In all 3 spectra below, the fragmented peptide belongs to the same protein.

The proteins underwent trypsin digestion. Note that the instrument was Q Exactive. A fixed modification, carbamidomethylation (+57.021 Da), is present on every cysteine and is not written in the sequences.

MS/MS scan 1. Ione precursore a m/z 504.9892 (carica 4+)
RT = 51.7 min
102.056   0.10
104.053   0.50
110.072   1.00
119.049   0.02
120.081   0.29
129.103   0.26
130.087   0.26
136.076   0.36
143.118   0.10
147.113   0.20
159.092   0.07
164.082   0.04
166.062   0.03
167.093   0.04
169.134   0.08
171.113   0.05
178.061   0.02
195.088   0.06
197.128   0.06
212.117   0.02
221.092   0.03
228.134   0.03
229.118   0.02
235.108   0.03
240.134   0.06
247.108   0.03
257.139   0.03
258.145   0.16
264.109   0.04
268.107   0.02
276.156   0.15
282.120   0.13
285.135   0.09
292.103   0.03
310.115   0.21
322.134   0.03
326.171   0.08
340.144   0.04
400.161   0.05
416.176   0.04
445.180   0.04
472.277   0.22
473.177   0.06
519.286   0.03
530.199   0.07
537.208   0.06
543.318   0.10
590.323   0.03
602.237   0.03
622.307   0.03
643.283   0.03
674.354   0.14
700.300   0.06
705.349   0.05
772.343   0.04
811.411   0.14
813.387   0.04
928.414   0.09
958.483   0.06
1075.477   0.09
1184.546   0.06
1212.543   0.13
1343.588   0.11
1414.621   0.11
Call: MN(deam)GHYGLGIDFHMAPVEK (90%)
Ions assigned:
102.056   0.10 immonium E
104.053   0.50 immonium M
110.072   1.00 immonium H
119.049   0.02 ?
120.081   0.29 immonium F
129.103   0.26 y(1)-H2O
130.087   0.26 y(1)-NH3
136.076   0.36 immonium Y
143.118   0.10 internal GL-CO
147.113   0.20 y(1)
159.092   0.07 ?
164.082   0.04 ?
166.062   0.03 ?
167.093   0.04 internal GH-CO
169.134   0.08 internal PV-CO
171.113   0.05 internal GL
178.061   0.02 ?
195.088   0.06 internal GH
197.128   0.06 internal PV
212.117   0.02 ?
221.092   0.03 internal YG
228.134   0.03 internal GLG
229.118   0.02 internal ID
235.108   0.03 ?
240.134   0.06 ?
247.108   0.03 ?
257.139   0.03 internal FH-CO
258.145   0.16 y(2)-H2O
264.109   0.04 ?
268.107   0.02 ?
276.156   0.15 y(2)
282.120   0.13 ?
285.135   0.09 internal FH
292.103   0.03 ?
310.115   0.21 internal N(deam)GH
322.134   0.03 ?
326.171   0.08 internal PVE
340.144   0.04 internal HMA
400.161   0.05 internal DFH
416.176   0.04 b(8)(2+)
445.180   0.04 ?
472.277   0.22 y(4)
473.177   0.06 internal N(deam)GHY
519.286   0.03 ?
530.199   0.07 ?
537.208   0.06 ?
543.318   0.10 y(5)
590.323   0.03 ?
602.237   0.03 ?
622.307   0.03 y(11)(2+)
643.283   0.03 ?
674.354   0.14 y(6)
700.300   0.06 ?
705.349   0.05 ?
772.343   0.04 ?
811.411   0.14 y(7)
813.387   0.04 ?
928.414   0.09 ?
958.483   0.06 y(8)
1075.477   0.09 ?
1184.546   0.06 ?
1212.543   0.13 ?
1343.588   0.11 b(12)
1414.621   0.11 ?

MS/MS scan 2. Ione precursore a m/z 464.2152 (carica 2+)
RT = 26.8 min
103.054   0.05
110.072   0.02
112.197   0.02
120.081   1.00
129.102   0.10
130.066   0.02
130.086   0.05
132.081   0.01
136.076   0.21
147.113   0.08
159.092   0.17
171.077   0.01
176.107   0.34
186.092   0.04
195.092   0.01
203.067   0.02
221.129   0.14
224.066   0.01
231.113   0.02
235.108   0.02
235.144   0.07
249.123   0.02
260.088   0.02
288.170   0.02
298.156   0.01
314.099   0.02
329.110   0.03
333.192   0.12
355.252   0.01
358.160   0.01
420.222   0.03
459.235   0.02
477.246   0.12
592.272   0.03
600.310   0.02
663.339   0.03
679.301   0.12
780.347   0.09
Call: FTSN(deam)GSWK (99%)
Ions assigned:
103.054   0.05 ?
110.072   0.02 ?
112.197   0.02 ?
120.081   1.00 immonium F
129.102   0.10 y(1)-H2O
130.066   0.02 ?
130.086   0.05 y(1)-NH3
132.081   0.01 ?
136.076   0.21 ?
147.113   0.08 y(1)
159.092   0.17 immonium W
171.077   0.01 ?
176.107   0.34 ?
186.092   0.04 ?
195.092   0.01 ?
203.067   0.02 internal SN(deam)
221.129   0.14 a(2)
224.066   0.01 ?
231.113   0.02 b(2)-H2O
235.108   0.02 ?
235.144   0.07 ?
249.123   0.02 b(2)
260.088   0.02 internal SN(deam)G
288.170   0.02 ?
298.156   0.01 ?
314.099   0.02 ?
329.110   0.03 ?
333.192   0.12 y(2)
355.252   0.01 ?
358.160   0.01 ?
420.222   0.03 y(3)
459.235   0.02 y(4)-H2O
477.246   0.12 y(4)
592.272   0.03 y(5)
600.310   0.02 ?
663.339   0.03 ?
679.301   0.12 y(6)
780.347   0.09 y(7)

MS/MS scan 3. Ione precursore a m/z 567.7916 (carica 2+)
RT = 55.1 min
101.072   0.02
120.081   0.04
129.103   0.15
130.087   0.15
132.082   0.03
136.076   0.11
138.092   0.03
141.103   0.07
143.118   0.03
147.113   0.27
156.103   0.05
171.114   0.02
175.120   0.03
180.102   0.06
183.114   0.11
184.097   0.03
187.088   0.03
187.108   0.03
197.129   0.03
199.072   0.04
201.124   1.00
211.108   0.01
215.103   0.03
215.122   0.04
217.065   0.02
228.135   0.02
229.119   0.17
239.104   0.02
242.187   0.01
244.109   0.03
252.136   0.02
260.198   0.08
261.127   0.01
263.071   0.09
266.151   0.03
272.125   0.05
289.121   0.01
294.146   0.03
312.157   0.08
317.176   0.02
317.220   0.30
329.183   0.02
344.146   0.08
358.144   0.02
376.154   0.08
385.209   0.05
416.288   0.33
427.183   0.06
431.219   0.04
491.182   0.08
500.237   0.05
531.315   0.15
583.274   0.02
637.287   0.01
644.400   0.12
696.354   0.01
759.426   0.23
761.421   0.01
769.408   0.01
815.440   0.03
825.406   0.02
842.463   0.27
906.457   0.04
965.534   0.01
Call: DLM(ox)DLDVGIK (99%)
Ions assigned:
101.072   0.02 ?
120.081   0.04 ?
129.103   0.15 y(1)-H2O
130.087   0.15 y(1)-NH3
132.082   0.03 ?
136.076   0.11 ?
138.092   0.03 ?
141.103   0.07 ?
143.118   0.03 internal GI-CO
147.113   0.27 y(1)
156.103   0.05 ?
171.114   0.02 internal GI
175.120   0.03 ?
180.102   0.06 ?
183.114   0.11 ?
184.097   0.03 ?
187.088   0.03 ?
187.108   0.03 internal DV-CO
197.129   0.03 ?
199.072   0.04 ?
201.124   1.00 a(2)
211.108   0.01 b(2)-H2O
215.103   0.03 internal DV
215.122   0.04 ?
217.065   0.02 ?
228.135   0.02 ?
229.119   0.17 b(2)
239.104   0.02 ?
242.187   0.01 y(2)-H2O
244.109   0.03 ?
252.136   0.02 ?
260.198   0.08 y(2)
261.127   0.01 internal LM(ox)
263.071   0.09 internal M(ox)D
266.151   0.03 ?
272.125   0.05 internal DVG
289.121   0.01 ?
294.146   0.03 ?
312.157   0.08 b(3)-CH4SO
317.176   0.02 ?
317.220   0.30 y(3)
329.183   0.02 ?
344.146   0.08 internal DLD
358.144   0.02 b(3)-H2O
376.154   0.08 b(3)
385.209   0.05 internal LDVG
416.288   0.33 y(4)
427.183   0.06 b(4)-CH4SO
431.219   0.04 ?
491.182   0.08 b(4)
500.237   0.05 ?
531.315   0.15 y(5)
583.274   0.02 ?
637.287   0.01 ?
644.400   0.12 y(6)
696.354   0.01 ?
759.426   0.23 y(7)
761.421   0.01 ?
769.408   0.01 ?
815.440   0.03 ?
825.406   0.02 ?
842.463   0.27 y(8)-CH4SO
906.457   0.04 y(8)
965.534   0.01 ?

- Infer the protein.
  Major outer sheath protein (TPE_2758, S5ZXI9, Treponema pedis).

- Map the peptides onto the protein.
  DLMDLDVGIK (155-164), FTSNGSWK (165-172), MNGHYGLGIDFHMAPVEK (241-258).

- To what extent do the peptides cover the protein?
  7%, that is 36 of 553 residues.